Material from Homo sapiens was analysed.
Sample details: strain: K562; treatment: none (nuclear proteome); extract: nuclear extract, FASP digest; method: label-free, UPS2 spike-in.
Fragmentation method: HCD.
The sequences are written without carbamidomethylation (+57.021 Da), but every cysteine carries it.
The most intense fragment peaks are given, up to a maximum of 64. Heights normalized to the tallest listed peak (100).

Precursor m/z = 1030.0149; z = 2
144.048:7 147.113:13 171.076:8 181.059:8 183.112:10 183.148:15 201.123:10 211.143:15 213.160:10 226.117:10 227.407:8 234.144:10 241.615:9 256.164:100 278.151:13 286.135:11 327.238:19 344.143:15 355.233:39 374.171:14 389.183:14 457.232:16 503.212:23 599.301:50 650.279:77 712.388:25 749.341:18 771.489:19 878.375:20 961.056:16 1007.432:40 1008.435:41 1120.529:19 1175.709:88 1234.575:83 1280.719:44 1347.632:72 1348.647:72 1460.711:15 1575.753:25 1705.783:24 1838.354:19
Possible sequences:
1. AALVEDIINLEEVNEEMK [99%]
Modifications: none
From protein: Ribosome-recycling factor, mitochondrial (MRRF, Q96E11)
Position in protein: 76-93
Organism: Homo sapiens
Measured neutral mass: 2058.015 Da
Peaks accounted for: 256.16 (b3) | 1234.58 (y10) | 650.28 (y5) | 1347.63 (y11) | 599.30 (b6) | 1008.44 (y8 iso1) | 1007.43 (y8) | 355.23 (b4) | 1575.75 (y13) | 712.39 (b7) | 878.38 (y7) | 327.24 (a4) | 1120.53 (y9) | 749.34 (y6) | 344.14 (internal VED) | 1460.71 (y12) | 389.18 (y3-18) | 147.11 (y1) | 278.15 (y2) | 213.16 (internal LV)